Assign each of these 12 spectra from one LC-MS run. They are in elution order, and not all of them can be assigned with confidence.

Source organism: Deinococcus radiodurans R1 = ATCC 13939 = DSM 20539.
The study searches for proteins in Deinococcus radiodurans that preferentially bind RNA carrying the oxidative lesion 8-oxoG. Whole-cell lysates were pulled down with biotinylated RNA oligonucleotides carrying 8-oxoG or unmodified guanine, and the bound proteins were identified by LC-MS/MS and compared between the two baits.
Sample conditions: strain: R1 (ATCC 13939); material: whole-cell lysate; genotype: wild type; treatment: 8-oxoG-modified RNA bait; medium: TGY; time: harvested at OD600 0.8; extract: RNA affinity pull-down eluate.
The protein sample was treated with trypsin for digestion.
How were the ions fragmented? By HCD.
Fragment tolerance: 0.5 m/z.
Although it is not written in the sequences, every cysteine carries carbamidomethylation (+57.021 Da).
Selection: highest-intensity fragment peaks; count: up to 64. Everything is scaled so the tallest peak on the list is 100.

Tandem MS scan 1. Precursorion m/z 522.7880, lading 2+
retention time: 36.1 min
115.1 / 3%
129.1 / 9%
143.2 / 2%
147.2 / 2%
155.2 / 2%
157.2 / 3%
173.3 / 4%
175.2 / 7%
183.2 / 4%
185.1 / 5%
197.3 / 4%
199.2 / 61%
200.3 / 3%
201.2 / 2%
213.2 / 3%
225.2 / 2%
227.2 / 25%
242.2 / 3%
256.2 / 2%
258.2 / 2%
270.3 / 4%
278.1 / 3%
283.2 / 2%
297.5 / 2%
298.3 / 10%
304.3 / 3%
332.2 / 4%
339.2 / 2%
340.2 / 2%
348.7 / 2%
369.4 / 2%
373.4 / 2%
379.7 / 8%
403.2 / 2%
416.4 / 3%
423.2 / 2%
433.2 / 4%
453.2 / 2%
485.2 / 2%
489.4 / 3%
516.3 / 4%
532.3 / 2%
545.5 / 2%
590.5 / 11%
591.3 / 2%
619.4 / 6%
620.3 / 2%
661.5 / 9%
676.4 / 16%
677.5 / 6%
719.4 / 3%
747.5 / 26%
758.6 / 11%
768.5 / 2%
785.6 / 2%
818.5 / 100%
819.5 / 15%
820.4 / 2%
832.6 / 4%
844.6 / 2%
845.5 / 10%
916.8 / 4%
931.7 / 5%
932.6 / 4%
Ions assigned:
175.2  y1
304.3  y2
433.2  y3
532.3  y4
619.4  y5
676.4  y6
747.5  y7
818.5  y8
931.7  y9
227.2  b2
298.3  b3
369.4  b4
157.2  y1-H2O
199.2  a2
270.3  a3
620.3  y5 isotope
677.5  y6 isotope
819.5  y8 isotope
Top hit: LIAAGSVEER, probability 99%

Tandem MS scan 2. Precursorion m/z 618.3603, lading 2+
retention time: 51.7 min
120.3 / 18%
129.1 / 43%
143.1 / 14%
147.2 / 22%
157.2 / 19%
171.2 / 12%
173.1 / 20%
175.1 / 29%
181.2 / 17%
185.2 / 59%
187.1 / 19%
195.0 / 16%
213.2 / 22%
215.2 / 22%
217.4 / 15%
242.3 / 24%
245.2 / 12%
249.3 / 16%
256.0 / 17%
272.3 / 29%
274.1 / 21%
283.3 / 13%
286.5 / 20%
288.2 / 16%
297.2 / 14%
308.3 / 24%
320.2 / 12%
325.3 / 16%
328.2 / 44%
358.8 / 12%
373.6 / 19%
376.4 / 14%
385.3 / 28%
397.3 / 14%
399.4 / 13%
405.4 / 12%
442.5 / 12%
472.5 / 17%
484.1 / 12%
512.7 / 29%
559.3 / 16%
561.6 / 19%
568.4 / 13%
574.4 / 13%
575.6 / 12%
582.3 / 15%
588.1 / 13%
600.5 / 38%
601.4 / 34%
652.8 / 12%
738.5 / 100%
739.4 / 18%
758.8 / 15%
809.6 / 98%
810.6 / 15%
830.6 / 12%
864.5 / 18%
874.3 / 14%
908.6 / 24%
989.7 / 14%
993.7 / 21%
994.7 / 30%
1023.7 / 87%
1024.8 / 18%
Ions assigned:
175.1  y1
274.1  y2
472.5  y4
601.4  y5
738.5  y6
809.6  y7
405.4  y7++
908.6  y8
1023.7  y9
213.2  b2
328.2  b3
157.2  y1-H2O
185.2  a2
399.4  a4
739.4  y6 isotope
810.6  y7 isotope
1024.8  y9 isotope
Top hit: LVDVAHEVVVR, probability 99%

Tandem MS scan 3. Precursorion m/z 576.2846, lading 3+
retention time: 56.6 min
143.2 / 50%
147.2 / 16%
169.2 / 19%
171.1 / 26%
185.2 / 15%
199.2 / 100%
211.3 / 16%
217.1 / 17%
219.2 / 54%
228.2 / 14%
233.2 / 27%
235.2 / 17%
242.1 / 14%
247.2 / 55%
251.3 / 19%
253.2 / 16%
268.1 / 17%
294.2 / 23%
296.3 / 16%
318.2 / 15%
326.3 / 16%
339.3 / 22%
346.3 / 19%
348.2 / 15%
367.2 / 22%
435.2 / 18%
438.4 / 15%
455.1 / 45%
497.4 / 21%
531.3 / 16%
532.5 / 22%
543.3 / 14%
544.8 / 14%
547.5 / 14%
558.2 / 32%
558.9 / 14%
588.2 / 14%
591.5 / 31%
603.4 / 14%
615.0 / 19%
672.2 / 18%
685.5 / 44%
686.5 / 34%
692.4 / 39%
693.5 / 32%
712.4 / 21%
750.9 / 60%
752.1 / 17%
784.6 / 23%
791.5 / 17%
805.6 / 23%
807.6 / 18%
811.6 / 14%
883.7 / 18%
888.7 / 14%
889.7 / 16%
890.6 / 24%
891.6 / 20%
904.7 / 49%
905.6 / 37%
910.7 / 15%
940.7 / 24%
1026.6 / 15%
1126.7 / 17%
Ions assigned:
147.2  y1
318.2  y3
455.1  y4
228.2  y4++
712.4  y6
1126.7  y10
672.2  y12++
750.9  y14++
807.6  y15++
367.2  b4-H2O
199.2  a2
Top hit: LIGTSEGEEVWAHNGK, probability 99%

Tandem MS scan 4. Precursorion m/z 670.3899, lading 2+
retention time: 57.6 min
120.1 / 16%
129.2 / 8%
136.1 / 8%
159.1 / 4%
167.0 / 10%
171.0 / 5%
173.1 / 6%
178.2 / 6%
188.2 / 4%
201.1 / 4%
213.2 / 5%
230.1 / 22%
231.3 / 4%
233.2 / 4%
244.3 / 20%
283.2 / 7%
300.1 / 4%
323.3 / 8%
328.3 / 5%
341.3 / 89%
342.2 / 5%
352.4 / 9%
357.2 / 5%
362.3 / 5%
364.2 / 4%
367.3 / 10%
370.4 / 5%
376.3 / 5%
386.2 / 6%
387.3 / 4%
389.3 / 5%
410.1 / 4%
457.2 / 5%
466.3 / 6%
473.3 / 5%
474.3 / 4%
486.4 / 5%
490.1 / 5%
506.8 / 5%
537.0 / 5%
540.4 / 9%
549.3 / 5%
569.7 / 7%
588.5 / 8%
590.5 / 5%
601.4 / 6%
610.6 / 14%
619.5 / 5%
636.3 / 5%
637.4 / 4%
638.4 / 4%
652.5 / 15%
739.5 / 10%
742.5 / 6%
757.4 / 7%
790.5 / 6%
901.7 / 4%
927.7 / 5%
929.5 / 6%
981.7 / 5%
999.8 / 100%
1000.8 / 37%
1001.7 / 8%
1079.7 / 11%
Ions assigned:
244.3  y2
341.3  y3
610.6  y6
1079.7  y10
540.4  y10++
362.3  b3
999.8  b9
129.2  y1-H2O
323.3  y3-H2O
233.2  a2
120.1  imm(F)
1000.8  b9 isotope
Top hit: LFTVLRPGDPPK, probability 90%

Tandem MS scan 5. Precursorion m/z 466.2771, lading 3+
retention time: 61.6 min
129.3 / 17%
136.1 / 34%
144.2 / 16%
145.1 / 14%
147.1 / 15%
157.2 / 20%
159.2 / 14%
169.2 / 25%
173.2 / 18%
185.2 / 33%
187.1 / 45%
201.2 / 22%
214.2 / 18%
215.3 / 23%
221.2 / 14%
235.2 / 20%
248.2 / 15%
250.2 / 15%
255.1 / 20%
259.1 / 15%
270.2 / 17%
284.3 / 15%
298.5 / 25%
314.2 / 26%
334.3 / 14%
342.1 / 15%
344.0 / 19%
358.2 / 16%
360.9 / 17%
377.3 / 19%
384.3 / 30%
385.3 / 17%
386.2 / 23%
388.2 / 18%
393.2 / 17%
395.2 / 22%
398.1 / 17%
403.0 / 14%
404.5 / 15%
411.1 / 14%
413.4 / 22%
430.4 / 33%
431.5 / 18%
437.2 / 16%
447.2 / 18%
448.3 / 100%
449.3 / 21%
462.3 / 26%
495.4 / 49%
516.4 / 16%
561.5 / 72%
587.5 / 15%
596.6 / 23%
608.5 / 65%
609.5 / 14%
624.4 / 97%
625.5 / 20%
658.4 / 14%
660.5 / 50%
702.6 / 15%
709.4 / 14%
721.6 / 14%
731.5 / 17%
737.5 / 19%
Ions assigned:
147.1  y1
248.2  y2
462.3  y4
561.5  y5
660.5  y6
270.2  b2
495.4  b4
624.4  b5
737.5  b6
625.5  b5 isotope
Top hit: RIPQELVVDVTK, probability 99%

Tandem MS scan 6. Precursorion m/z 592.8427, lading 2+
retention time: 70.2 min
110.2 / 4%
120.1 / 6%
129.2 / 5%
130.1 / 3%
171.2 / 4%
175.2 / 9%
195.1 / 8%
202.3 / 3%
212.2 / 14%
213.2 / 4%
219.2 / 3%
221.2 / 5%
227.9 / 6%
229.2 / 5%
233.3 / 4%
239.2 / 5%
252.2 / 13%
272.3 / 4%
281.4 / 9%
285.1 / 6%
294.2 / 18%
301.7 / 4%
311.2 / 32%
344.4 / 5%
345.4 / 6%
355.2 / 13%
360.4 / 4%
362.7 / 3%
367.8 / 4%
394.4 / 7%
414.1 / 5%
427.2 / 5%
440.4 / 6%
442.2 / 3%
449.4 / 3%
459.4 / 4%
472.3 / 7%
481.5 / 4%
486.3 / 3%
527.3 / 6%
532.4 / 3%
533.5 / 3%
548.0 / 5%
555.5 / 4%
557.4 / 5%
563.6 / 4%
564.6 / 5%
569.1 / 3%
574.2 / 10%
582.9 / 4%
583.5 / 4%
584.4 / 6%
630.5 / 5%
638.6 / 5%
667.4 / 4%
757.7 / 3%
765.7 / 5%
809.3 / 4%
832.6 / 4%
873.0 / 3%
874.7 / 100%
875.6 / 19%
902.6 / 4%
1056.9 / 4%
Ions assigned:
175.2  y1
630.5  y6
874.7  y8
212.2  b2
311.2  b3
555.5  b5
195.1  b2-NH3
294.2  b3-NH3
120.1  imm(F)
875.6  y8 isotope
Top hit: NPVPFVVGVTR, probability 85%

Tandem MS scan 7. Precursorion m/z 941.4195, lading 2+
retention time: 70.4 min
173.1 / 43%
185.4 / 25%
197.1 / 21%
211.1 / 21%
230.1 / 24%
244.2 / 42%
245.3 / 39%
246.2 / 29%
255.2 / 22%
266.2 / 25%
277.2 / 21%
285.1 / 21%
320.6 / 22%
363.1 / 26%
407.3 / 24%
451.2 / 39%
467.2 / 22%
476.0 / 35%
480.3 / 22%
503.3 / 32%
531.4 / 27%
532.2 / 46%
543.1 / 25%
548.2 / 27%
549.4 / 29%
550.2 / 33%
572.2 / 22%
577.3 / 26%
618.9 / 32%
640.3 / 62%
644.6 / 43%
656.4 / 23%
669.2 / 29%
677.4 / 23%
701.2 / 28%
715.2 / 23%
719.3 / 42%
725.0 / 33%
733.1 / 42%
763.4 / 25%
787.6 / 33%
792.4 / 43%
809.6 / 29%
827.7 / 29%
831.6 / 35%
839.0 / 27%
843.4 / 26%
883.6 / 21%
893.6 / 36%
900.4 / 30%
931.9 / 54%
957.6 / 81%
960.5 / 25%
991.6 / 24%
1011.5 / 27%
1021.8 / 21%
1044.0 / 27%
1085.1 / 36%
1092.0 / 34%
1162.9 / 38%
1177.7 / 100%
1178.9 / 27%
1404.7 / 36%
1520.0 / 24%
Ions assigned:
640.3  y6
787.6  y7
900.4  y8
957.6  y9
1177.7  y11
1404.7  y13
1520.0  y14
363.1  b4
577.3  b6
883.6  y8-NH3
549.4  a6
677.4  a7
Top hit: AFGSDVQGYGIM[Oxidation]GYDSAK, probability 90%

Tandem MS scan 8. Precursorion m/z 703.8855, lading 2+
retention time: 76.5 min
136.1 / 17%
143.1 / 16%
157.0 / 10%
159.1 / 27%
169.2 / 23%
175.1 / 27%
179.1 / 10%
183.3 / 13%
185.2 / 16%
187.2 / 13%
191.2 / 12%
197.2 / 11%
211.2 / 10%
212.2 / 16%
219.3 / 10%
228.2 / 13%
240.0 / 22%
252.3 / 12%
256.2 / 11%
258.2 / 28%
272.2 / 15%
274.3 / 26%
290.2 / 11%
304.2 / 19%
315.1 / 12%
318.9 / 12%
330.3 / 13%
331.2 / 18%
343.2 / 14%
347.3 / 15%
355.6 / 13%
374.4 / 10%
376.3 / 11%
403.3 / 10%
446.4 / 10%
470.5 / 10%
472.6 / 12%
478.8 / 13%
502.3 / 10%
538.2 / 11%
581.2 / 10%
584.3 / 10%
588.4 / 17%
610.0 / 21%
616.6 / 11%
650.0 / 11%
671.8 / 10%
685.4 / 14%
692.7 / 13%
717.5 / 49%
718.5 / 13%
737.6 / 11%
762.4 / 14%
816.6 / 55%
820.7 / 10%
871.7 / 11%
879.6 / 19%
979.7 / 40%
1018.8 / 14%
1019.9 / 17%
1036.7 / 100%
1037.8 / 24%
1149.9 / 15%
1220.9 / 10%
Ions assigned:
175.1  y1
274.3  y2
616.6  y5
717.5  y6
816.6  y7
979.7  y8
1036.7  y9
1149.9  y10
1220.9  y11
187.2  b2
258.2  b3
1018.8  b10
169.2  b2-H2O
136.1  imm(Y)
718.5  y6 isotope
1037.8  y9 isotope
Top hit: VSALGYVTINDVR, probability 99%

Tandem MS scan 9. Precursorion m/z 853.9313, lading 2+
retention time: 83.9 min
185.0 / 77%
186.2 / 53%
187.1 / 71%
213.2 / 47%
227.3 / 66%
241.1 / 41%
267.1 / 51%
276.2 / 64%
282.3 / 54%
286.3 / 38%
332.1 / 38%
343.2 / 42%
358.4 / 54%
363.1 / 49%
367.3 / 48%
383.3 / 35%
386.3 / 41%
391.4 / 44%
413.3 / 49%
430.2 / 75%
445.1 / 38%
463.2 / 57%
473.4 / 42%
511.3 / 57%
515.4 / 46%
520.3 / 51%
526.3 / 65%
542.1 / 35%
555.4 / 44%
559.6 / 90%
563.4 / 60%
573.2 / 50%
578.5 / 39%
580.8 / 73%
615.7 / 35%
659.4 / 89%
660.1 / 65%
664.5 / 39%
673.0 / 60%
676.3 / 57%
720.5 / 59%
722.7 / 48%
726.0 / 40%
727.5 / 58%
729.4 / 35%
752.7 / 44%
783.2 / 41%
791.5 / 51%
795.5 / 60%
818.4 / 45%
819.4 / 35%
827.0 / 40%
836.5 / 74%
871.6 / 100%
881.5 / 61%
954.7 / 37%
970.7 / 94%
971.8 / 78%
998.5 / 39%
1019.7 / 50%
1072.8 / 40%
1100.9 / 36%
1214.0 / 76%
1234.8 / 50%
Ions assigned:
276.2  y2
659.4  y6
871.6  y8
970.7  y9
1214.0  y11
673.0  y12++
363.1  b4
836.5  b8
Top hit: M[Oxidation]SGAMNEVLVLGNVTR, probability 60%; else MSGAM[Oxidation]NEVLVLGNVTR, probability 30%
Positional isomers that this scan does not fully resolve.

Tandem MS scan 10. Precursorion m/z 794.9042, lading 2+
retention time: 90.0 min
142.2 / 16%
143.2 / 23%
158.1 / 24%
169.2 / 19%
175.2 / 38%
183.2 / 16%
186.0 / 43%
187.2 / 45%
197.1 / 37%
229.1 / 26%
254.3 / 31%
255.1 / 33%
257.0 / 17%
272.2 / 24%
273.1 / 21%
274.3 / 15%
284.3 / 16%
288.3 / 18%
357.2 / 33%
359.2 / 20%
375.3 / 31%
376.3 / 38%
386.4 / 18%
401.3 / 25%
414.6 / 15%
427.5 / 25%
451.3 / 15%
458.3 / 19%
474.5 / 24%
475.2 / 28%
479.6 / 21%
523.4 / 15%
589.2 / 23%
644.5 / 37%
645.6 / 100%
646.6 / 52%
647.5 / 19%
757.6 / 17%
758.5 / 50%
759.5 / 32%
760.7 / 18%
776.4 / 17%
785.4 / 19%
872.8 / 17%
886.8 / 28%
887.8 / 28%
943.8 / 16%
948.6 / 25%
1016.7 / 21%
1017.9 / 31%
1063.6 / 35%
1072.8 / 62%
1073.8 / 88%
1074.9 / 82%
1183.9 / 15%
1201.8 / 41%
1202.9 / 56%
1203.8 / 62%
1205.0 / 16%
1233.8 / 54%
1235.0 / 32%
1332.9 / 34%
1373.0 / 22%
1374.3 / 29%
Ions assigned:
175.2  y1
948.6  y8
1063.6  y9
589.2  y10++
1233.8  y11
1332.9  y12
186.0  b2
257.0  b3
169.2  b2-NH3
229.1  a3
158.1  a2 or y1-NH3
1235.0  y11 isotope
Top hit: NAAVGLDSEMALLER, probability 90%

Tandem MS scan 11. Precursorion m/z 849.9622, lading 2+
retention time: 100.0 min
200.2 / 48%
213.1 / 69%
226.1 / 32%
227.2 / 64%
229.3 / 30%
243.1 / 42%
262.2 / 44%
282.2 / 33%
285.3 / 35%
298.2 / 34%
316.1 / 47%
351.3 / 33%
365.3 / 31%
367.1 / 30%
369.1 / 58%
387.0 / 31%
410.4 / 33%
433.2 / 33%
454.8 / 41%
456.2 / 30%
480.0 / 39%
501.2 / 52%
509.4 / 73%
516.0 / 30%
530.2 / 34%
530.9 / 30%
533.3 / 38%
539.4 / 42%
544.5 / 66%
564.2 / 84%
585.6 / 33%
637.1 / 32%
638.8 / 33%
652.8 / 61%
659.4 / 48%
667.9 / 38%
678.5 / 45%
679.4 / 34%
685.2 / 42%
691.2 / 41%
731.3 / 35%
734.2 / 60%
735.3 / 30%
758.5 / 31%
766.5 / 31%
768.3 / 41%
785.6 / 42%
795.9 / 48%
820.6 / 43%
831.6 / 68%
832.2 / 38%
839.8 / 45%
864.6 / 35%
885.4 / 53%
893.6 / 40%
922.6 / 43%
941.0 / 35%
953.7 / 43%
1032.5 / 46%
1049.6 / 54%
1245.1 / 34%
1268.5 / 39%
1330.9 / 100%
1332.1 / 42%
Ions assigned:
262.2  y2
659.4  y6
1049.6  y10
1330.9  y13
Top hit: GIPTPLAGAFDLGQVSR, probability 90%

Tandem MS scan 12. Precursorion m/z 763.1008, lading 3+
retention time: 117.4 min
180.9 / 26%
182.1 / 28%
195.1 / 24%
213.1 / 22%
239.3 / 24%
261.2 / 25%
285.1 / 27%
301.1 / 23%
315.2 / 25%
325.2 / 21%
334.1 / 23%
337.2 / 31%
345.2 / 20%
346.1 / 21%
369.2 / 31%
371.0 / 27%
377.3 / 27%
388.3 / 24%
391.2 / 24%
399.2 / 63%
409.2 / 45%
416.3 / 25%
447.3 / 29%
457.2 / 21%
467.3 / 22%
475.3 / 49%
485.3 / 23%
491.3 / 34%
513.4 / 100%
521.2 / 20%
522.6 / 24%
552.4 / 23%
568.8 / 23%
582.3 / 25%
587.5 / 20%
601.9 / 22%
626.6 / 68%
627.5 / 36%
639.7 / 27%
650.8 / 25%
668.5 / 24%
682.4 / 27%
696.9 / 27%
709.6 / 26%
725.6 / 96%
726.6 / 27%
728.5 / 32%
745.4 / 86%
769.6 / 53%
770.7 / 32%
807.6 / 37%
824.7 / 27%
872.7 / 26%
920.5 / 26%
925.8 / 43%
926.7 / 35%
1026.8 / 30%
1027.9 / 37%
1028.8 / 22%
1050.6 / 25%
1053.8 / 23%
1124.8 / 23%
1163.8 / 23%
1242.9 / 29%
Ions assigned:
416.3  y4
513.4  y5
626.6  y6
725.6  y7
824.7  y8
925.8  y9
1053.8  y10
1124.8  y11
1050.6  b12
1163.8  b13
582.3  b13++
807.6  y8-NH3
239.3  b4-H2O
627.5  y6 isotope
726.6  y7 isotope
Top hit: AAGGNPAQIAAQLAQTVVLPAGIR, probability 90%